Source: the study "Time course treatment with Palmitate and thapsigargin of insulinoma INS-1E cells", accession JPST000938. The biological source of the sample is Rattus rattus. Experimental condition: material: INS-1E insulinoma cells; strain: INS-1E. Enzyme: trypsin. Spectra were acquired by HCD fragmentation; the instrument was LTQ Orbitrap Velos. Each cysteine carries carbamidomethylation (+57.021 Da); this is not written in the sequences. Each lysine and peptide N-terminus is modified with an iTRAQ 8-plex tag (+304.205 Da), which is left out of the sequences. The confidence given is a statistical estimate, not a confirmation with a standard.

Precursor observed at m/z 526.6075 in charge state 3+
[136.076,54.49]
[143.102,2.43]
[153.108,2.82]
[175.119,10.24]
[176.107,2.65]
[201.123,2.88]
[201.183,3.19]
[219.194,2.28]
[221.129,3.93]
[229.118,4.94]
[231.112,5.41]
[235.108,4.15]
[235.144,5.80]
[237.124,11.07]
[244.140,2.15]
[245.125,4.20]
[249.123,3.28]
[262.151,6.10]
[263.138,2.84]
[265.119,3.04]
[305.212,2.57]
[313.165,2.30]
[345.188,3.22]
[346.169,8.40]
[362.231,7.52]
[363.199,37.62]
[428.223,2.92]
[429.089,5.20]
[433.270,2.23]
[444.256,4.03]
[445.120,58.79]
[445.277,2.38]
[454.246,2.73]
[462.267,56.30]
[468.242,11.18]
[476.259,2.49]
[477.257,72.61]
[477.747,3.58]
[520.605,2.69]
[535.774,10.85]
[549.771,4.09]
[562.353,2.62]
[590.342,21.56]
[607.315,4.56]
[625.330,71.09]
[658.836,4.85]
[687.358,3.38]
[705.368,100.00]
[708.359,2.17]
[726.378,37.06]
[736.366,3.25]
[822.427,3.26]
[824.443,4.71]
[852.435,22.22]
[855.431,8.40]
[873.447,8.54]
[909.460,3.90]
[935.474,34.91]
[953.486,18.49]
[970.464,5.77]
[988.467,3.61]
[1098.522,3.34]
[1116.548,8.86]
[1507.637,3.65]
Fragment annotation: y(1)+ 175.12; y(2)+ 262.15; y(3)+ 363.20; y(4)+ 462.27; y(5)+ 625.33; y(5)++ 313.17; y(6)+ 726.38; y(7)+ 873.45; y(8)+ 988.47; b(1)+ 362.23; b(2)+ 477.26; b(3)+ 590.34; b(4)+ 705.37; b(5)+ 852.44; b(6)+ 953.49; b(7)+ 1116.55; y(2)-H2O+ 244.14; y(2)-NH3+ 245.13; y(3)-H2O+ 345.19; y(3)-NH3+ 346.17; y(4)-H2O+ 444.26; y(5)-H2O+ 607.32; y(6)-H2O+ 708.36; y(7)-H2O+ 855.43; y(7)-H2O++ 428.22; y(8)-H2O+ 970.46; b(4)-H2O+ 687.36; b(6)-H2O+ 935.47; b(7)-H2O+ 1098.52; a(3)+ 562.35; a(5)+ 824.44; precursor-H2O+++ 520.61; VT internal 201.12; FT-CO internal 221.13; DL internal 229.12; FT-H2O internal 231.11; YV-CO internal 235.14; TY-CO internal 237.12; FT internal 249.12; YV internal 263.14; TY internal 265.12; imm. Y 136.08; tag ion 305.21
Suggested sequence: GDLDFTYVTSR
Posterior probability: 99%
Other candidates: none found
Mods: only the fixed ones; Precursor mass error: -2.1 ppm; Intensity explained: 83%; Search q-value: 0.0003; Order taken from the database: none